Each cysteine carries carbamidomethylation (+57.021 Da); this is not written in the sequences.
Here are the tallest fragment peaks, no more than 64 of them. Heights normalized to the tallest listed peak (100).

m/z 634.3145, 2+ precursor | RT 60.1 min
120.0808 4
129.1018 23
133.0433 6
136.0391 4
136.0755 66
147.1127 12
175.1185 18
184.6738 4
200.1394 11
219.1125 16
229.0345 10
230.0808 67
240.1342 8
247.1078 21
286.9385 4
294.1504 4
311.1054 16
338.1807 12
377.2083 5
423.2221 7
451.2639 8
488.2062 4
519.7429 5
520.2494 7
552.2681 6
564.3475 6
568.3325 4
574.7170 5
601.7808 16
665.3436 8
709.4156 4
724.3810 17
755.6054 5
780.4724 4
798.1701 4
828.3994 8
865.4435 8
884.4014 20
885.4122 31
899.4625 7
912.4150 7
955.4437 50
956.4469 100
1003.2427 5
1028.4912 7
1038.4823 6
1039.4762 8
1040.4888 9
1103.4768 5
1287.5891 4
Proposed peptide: [Gln->pyro-Glu]-QKEAYLEFEK (very strong)
Mods: cyclisation to pyroglutamate on the N-terminus | Elemental formula: C59H86N12O19 | Theoretical neutral mass: 1266.6132 Da | Matched intensity: 23% | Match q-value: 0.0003 | Protein: PH and SEC7 domain-containing protein 1 (PSD, A5PKW4) | Location: 940-949 | Species: Homo sapiens | Measured neutral mass: 1266.614 Da
Ions assigned: 136.0755 imm Y, 129.1018 y1-H2O+, 147.1127 y1+, 240.1342 b2+, 665.3436 y5+, 828.3994 y6+, 423.2221 y3+, 899.4625 y7+, 1028.4912 y8+, 552.2681 y4+, 120.0808 imm F
Apparently also in the isolation window: YM[Oxidation]ACCLLYR (2+, m/z 633.28): 175.1185 y1+, 311.1054 b2+, 338.1807 y2+, 451.2639 y3+, 564.3475 y4+, 724.3810 y5+, 955.4437 y7+

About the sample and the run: This sample is of Homo sapiens origin. Sample details: material: frontal cortex; clinical group: Alzheimer's disease. Proteins were proteolysed with trypsin. MS2 spectra: HCD, acquired on Orbitrap Eclipse.